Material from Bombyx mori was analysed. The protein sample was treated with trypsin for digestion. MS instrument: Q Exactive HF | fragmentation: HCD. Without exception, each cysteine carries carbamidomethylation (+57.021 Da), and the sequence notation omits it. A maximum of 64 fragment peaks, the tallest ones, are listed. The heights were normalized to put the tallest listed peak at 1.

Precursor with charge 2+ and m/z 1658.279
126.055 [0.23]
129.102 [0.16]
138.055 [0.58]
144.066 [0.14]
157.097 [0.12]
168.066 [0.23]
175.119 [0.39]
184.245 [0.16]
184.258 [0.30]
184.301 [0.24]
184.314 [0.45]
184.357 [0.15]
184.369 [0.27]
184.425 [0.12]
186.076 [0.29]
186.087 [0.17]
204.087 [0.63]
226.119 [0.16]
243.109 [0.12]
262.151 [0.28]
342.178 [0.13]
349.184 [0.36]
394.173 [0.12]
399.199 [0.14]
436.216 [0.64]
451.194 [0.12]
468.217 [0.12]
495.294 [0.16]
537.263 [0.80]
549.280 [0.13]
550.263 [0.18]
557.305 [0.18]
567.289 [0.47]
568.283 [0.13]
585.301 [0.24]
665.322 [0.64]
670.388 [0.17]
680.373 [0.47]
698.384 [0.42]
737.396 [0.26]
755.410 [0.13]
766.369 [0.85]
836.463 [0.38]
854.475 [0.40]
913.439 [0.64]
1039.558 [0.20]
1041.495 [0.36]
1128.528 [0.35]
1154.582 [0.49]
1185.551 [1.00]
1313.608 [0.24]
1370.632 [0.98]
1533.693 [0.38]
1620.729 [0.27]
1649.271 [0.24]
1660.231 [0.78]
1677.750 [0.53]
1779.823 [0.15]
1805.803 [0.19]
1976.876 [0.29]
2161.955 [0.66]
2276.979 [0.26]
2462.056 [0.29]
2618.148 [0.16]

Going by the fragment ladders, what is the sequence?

Precursor m/z 1658.279, charge 2+, neutral mass 3314.543 Da.

y series read C-terminus first; origin at water plus a proton (19.018):
y1 175.119: +156.101 = R
y2 262.151: +87.032 = S
y3 349.184: +87.033 = S
y4 436.216: +87.032 = S
y5 537.263: +101.047 = T
y6 665.322: +128.059 = Q
y7 766.369: +101.047 = T
y8 913.439: +147.070 = F
y9 1041.495: +128.056 = Q
y10 1128.528: +87.033 = S
y11 1185.551: +57.023 = G
y12 1313.608: +128.057 = Q
y13 1370.632: +57.024 = G
y14 1533.693: +163.061 = Y
y15 1620.729: +87.036 = S
y16 1677.750: +57.021 = G
y17 1805.803: +128.053 = Q
y19 1976.876: +171.073 = a gap consistent with G + N
y21 2161.955: +185.079 = a gap consistent with A + N, or G + Q
y22 2276.979: +115.024 = a mass that would fit D
y24 2462.056: +185.077 = a gap consistent with A + N, or G + Q
y 2618.148: +156.092 = a gap consistent with R, or G + V
Intact peptide (MH+) less the final y ion: 697.40 = a gap, left open

b ions: N-terminus first, starting mass one proton (1.007):
b 157.097: +156.090 = a gap consistent with R, or G + V
b 342.178: +185.081 = a gap consistent with A + N, or G + Q
b 399.199: +57.021 = G
b 585.301: +186.102 = a gap consistent with S + V
b 698.384: +113.083 = L/I
b 755.410: +57.026 = G
b 854.475: +99.065 = V
b 1039.558: +185.083 = a gap consistent with A + N, or G + Q
b 1154.582: +115.024 = a mass that would fit D

The steps fix [156.090][185.081]G[186.102]LGV[185.083][115.024][185.079][171.073]QGSYGQGSQFTQTSSSR, where a mass stands for residues that they leave open. L stands for leucine or isoleucine, which have the same mass.

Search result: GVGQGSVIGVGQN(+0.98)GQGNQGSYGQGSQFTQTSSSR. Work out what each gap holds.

- GV: calculated 156.090, observed 156.090
- GQ: calculated 185.080, observed 185.081
- SV: calculated 186.100, observed 186.102
- GQ: calculated 185.080, observed 185.083
- N(+0.98): calculated 115.027, observed 115.024
- GQ: calculated 185.080, observed 185.079
- GN: calculated 171.064, observed 171.073
The peptide's calculated mass is 3314.515 Da.

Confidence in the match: 0.99
Fragment ions:
129.10 → a2
157.10 → b2
175.12 → y1
186.09 → int GQ
243.11 → int NQ
262.15 → y2
342.18 → b4
349.18 → y3
399.20 → b5
436.22 → y4
468.22 → b6-H2O
537.26 → y5
557.31 → a7
567.29 → b7-H2O
585.30 → b7
665.32 → y6
670.39 → a8
680.37 → b8-H2O
698.38 → b8
737.40 → b9-H2O
755.41 → b9
766.37 → y7
836.46 → b10-H2O
854.48 → b10
913.44 → y8
1039.56 → b12
1041.50 → y9
1128.53 → y10
1154.58 → b13
1185.55 → y11
1313.61 → y12
1370.63 → y13
1533.69 → y14
1620.73 → y15
1649.27 → precursor-H2O++
1677.75 → y16
1805.80 → y17
1976.88 → y19
2161.96 → y21
2276.98 → y22
2462.06 → y24
2618.15 → y26